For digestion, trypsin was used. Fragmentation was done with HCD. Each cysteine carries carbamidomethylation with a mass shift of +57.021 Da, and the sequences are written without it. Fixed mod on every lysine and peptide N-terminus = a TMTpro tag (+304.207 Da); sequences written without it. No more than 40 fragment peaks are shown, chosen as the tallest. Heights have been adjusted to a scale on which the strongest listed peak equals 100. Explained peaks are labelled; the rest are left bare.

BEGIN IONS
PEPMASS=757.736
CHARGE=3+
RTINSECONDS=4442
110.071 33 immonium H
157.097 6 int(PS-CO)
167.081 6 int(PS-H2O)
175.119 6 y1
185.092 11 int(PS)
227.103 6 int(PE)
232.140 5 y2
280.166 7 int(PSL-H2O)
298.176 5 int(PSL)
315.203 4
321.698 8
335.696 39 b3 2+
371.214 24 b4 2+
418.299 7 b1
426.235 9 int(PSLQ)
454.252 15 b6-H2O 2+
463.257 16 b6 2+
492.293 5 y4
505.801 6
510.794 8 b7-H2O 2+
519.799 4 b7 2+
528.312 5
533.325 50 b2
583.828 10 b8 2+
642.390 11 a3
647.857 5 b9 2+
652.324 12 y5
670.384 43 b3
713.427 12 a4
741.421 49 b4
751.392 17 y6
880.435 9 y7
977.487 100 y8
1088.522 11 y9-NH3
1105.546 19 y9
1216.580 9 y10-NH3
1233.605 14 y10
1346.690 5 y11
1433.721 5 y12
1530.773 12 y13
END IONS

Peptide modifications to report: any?
Nope.

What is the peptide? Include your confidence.
1. LDHAPSLQQPEVCFIGR (almost certain)

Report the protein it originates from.
GTP-binding protein 8 (Gtpbp8, Q9CY28, Mus musculus), residues 103 to 119.